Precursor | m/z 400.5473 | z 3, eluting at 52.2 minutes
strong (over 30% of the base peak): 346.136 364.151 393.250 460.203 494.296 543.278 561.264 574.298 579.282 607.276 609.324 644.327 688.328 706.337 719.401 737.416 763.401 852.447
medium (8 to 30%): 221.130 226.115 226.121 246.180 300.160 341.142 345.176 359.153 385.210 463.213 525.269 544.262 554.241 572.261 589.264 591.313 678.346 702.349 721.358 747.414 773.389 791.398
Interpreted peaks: y2 +VK (246.180) | y3 +F (393.250) | y4 +T (494.296) | y5 +D (609.324) | y6 +K (737.416) | y7 +D (852.447) | b4 (463.213) | b5 +K (591.313) | b6 +D (706.337) | y6-H2O (719.401) | b6-H2O (688.328) | a6 (678.346) | int KDT (345.176) | int DTF-H2O (346.136) | int DKD (359.153) | int DTF (364.151) | int DKDT (460.203)
Peptide candidates:
1. YALDKDTFVK (99%)
Modifications: none
Molecular formula: C56H86N12O17
Calculated mass: 1198.6234 Da
Precursor error: -2.8 ppm
Bond coverage: 6 of 9
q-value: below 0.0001
Measured neutral mass: 1198.620 Da
Residues the ladder does not order: Y1-L3, V9-K10

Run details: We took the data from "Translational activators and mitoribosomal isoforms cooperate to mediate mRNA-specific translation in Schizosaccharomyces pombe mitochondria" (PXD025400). Species sampled: Schizosaccharomyces pombe 927. Sample conditions: material: mitochondria; extract: anti-cMyc immunoprecipitate. Proteolysis: trypsin. MS/MS acquired on timsTOF Pro.